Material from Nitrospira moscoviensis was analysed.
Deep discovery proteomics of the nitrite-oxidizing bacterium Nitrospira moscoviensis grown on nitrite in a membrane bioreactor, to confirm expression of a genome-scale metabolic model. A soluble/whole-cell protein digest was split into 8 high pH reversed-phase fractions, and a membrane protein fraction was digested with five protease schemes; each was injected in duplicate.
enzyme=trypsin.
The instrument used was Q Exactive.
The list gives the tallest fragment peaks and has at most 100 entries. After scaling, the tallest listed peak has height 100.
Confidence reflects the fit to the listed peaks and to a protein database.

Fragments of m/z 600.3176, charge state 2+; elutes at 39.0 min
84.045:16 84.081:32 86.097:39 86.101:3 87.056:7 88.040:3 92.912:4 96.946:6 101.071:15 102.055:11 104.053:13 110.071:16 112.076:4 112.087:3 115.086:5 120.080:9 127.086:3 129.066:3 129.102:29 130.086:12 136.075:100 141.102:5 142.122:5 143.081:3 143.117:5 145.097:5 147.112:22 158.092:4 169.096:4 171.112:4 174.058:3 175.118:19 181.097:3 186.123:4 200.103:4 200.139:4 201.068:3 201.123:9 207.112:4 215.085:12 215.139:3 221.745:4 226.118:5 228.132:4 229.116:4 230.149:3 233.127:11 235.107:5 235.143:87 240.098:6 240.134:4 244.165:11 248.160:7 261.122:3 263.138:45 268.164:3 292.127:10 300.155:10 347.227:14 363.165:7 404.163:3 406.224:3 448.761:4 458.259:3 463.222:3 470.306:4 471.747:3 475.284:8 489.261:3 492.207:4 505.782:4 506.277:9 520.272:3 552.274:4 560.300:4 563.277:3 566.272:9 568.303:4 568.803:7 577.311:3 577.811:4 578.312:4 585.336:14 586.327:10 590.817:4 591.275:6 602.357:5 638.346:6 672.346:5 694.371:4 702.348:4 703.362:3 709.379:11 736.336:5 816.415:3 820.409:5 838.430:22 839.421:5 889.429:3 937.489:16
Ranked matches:
- VYVEAYQVTK - 99%
Molecular formula: C56H86N12O17; Monoisotopic mass: 1198.6234 Da; Error: -2.3 ppm; Protein: DUF255 domain-containing protein (NITMOv2_2100, A0A0K2GD45); Protein's organism: Nitrospira moscoviensis; Observed mass: 1198.621 Da
Interpreted peaks: imm. E-H2O at 84.045, imm. K-NH3 at 84.081, imm. Q at 101.071, imm. E at 102.055, y1-H2O at 129.102, y1-NH3 at 130.086, imm. Y at 136.075, y1 at 147.112, y2-H2O at 230.149, a2 at 235.143, y2 at 248.160, b2 at 263.138, int(VEA) at 300.155, y3 at 347.227, int(AYQ) at 363.165, y4-NH3 at 458.259, y4 at 475.284, int(EAYQ) at 492.207, y5 at 638.346, y6 at 709.379, y7-H2O at 820.409, y7 at 838.430, y8 at 937.489